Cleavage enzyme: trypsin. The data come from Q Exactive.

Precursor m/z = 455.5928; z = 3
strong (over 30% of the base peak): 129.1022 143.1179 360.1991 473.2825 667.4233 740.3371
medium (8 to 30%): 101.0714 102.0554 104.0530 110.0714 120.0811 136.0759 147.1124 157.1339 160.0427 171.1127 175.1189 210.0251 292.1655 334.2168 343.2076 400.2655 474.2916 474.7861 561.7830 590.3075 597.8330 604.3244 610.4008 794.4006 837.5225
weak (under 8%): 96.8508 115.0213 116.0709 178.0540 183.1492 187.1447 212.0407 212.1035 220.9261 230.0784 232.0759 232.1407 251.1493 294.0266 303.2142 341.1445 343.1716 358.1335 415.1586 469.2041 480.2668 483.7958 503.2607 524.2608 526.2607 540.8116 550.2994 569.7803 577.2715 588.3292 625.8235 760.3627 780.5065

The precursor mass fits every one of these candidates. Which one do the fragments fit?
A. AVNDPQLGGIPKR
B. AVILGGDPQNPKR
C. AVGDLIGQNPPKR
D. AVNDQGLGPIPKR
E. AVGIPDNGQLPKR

Chosen: D (AVNDQGLGPIPKR). Count of matched b and y ions: 6 for A, 5 for B, 5 for C, 11 for D and 5 for E.

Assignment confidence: secure, 99%
Peak assignments:
m/z 101.0714: Q immonium
m/z 143.1179: a2
m/z 171.1127: b2
m/z 175.1189: y1
m/z 303.2142: y2
m/z 334.2168: y6^2+
m/z 358.1335: internal NDQ
m/z 400.2655: y3
m/z 415.1586: internal NDQG
m/z 474.7861: y9-NH3^2+
m/z 540.8116: y10^2+
m/z 597.8330: y11^2+
m/z 610.4008: y5
m/z 667.4233: y6
m/z 780.5065: y7
m/z 837.5225: y8